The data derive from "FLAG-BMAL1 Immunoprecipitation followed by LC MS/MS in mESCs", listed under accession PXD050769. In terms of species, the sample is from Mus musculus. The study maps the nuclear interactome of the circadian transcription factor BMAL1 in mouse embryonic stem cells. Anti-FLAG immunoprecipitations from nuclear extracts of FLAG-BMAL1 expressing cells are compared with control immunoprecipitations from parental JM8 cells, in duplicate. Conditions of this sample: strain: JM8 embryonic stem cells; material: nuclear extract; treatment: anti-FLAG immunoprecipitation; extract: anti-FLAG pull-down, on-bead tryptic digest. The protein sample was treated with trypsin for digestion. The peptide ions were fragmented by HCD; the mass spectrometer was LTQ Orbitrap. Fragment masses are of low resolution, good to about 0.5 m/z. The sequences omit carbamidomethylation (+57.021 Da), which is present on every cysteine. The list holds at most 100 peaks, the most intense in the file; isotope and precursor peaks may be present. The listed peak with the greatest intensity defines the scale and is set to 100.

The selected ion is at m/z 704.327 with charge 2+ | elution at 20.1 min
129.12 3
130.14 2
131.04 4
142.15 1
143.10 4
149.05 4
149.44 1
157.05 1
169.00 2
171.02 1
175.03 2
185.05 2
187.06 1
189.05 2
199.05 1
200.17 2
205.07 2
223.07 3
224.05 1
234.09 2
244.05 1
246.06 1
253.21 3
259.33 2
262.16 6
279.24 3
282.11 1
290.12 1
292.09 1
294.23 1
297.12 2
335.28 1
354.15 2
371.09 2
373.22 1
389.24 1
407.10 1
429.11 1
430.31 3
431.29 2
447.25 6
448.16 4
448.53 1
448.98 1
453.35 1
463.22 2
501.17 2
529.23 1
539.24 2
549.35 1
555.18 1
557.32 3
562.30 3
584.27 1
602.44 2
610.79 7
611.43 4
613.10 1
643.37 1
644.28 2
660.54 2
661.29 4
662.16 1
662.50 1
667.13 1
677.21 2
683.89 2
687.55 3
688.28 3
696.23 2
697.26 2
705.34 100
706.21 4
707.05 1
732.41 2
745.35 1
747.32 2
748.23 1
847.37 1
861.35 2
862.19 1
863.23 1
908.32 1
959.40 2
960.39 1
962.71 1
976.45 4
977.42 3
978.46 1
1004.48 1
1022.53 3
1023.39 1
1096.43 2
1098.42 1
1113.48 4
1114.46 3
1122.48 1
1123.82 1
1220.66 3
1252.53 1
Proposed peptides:
1. STPTNCSPDTLSK, 0.90
Elemental formula: C56H94N16O24S | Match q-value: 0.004 | From protein: Little elongation complex subunit 1 (Ice1, E9Q286) | Species: Mus musculus | Stretches of unproven order: S1-T2, T4-N5, P8-L11, S12-K13
Annotated peaks: y2 234.09 | y6 660.54 | y7 747.32 | y10 1122.48 | b2 189.05 | b5 501.17 | b6 661.29 | y1-H2O 129.12 | y9-NH3 1004.48 | b2-H2O 171.02 | b6-NH3 644.28 | b6 13C 662.16